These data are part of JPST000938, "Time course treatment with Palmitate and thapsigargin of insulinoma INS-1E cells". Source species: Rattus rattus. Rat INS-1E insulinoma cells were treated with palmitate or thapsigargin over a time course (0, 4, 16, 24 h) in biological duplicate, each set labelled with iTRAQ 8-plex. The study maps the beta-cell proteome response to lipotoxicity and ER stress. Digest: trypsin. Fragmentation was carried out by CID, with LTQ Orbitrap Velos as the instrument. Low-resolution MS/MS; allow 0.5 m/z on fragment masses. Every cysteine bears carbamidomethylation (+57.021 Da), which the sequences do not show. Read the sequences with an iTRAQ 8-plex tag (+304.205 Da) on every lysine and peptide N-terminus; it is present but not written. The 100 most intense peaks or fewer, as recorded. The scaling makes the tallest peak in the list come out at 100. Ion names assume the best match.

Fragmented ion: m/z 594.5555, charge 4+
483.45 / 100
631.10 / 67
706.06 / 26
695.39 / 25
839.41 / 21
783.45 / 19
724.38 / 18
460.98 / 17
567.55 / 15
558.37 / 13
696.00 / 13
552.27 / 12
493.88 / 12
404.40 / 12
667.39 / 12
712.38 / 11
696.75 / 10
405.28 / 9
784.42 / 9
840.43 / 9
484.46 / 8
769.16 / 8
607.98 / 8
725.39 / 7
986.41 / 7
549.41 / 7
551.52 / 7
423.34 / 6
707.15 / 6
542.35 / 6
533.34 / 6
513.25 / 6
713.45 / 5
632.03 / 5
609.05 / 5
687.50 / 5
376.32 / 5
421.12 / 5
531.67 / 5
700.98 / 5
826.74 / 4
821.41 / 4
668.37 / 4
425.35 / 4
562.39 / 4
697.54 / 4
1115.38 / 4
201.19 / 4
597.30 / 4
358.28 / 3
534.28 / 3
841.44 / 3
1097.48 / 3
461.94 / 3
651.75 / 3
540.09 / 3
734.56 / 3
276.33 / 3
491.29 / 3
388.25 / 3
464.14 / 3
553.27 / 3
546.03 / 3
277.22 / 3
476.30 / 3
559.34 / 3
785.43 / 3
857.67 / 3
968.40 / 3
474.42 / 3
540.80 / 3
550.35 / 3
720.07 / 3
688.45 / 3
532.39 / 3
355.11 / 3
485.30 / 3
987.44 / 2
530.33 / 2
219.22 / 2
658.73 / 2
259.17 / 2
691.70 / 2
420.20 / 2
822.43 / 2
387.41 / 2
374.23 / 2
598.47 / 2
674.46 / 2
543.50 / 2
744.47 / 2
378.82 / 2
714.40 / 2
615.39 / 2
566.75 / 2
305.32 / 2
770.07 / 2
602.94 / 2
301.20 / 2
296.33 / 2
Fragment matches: b3++ = 483.45, b6++ = 631.10, y12++ = 706.06, b7++ = 695.39, y7 = 839.41, y6 = 724.38, y9++ = 558.37, y4 = 552.27, y8++ = 493.88, b1 = 404.40, y5 = 667.39, y7 13C = 840.43, y6 13C = 725.39, y8 = 986.41, y3 = 423.34, b2 = 533.34, a1 = 376.32, y5 13C = 668.37, y9 = 1115.38, y2 = 276.33, y4 13C = 553.27, y8 13C = 987.44, y7++ = 420.20
Putative peptide: VEKPVVEM(ox)DGDEM(ox)TR
Est. probability: 99%
Other possibilities: none found
Modified residues: oxidation on M8 and oxidation on M13 | Elemental formula: C85[13C]14H167N25[15N]2O35S2 | Calculated monoisotopic mass: 2374.1970 Da | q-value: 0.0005 | Residues the ladder does not order: P4-V6, T14-R15